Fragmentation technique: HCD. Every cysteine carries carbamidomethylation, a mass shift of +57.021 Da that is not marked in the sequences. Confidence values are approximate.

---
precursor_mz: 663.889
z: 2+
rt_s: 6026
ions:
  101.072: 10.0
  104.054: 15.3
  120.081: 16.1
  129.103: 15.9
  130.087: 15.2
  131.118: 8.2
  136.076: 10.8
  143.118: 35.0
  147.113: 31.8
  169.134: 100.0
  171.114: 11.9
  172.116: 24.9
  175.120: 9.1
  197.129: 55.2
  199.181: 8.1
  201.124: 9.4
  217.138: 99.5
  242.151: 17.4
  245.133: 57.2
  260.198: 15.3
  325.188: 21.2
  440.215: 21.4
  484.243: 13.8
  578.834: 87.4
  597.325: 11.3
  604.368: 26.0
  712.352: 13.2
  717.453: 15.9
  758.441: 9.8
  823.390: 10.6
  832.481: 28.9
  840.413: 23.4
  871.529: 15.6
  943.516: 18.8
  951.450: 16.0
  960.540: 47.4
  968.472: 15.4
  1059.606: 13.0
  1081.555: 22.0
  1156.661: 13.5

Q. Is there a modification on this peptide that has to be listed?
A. None to report.

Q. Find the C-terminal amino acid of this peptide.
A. Lysine, written K.

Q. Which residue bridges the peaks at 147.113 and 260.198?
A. The observed gap, 113.085, agrees with the residue mass of leucine or isoleucine (L/I), 113.084.

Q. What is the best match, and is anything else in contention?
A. AVPVQDLGSTVIK
Match probability: 0.99
Alternatives: none close

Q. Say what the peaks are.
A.
- 578.834: y11++
- 960.540: y9+
- 143.118: a2+
- 147.113: y1+
- 832.481: y8+
- 604.368: y6+
- 440.215: internal PVQD
- 325.188: internal PVQ
- 943.516: y9-NH3+
- 129.103: y1-H2O+
- 717.453: y7+
- 260.198: y2+
- 130.087: y1-NH3+
- 1156.661: y11+
- 1059.606: y10+
- 171.114: b2+
- 101.072: Imm-Q

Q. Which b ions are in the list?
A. b2.

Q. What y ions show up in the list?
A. y1, y2, y6, y7, y8, y9, y10 and y11.